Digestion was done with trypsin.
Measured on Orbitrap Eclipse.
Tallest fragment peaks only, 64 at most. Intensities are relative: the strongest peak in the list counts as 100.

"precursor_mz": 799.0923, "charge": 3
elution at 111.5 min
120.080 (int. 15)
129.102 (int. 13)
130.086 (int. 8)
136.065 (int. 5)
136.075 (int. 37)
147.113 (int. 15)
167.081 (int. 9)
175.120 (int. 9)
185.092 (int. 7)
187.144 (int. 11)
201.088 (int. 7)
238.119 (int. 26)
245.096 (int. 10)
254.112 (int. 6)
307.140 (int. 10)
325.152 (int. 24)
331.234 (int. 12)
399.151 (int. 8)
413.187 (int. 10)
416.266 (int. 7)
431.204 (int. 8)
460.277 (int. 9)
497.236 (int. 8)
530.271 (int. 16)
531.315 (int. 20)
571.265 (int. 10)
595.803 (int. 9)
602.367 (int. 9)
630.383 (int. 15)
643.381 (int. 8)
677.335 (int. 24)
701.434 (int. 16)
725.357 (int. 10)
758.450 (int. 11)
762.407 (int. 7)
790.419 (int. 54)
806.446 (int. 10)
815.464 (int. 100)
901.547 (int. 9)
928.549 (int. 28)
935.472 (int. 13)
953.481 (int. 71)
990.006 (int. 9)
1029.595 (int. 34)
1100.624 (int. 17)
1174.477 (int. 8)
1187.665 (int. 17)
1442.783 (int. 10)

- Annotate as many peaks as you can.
  y1 +K = 147.113; y3 +AI = 331.234; y4 +E = 460.277; y5 +A = 531.315; y6 +V = 630.383; y8 +GQ = 815.464; y9 +L = 928.549; y10 +T = 1029.595; y11 +A = 1100.624; y12 +S = 1187.665; y15 +PSA = 1442.783; b2 +M[Oxidation]P = 245.096; b6 = 677.335; b7 +L = 790.419; b8 +Y = 953.481; y1-H2O = 129.102; y1-NH3 = 130.086; b4-H2O = 413.187; b8-H2O = 935.472; internal PS-H2O = 167.081; internal PS = 185.092; internal AE = 201.088; internal PSVVFL = 643.381; immonium F = 120.080; immonium Y = 136.075

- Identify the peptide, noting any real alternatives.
  1) M[Oxidation]PSVVFLYPSASATLGQVAEAIK	confident

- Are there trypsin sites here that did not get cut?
  Zero missed sites.

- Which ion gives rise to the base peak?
  m/z 815.464: y8, the last 8 residues (GQVAEAIK), charge 1+.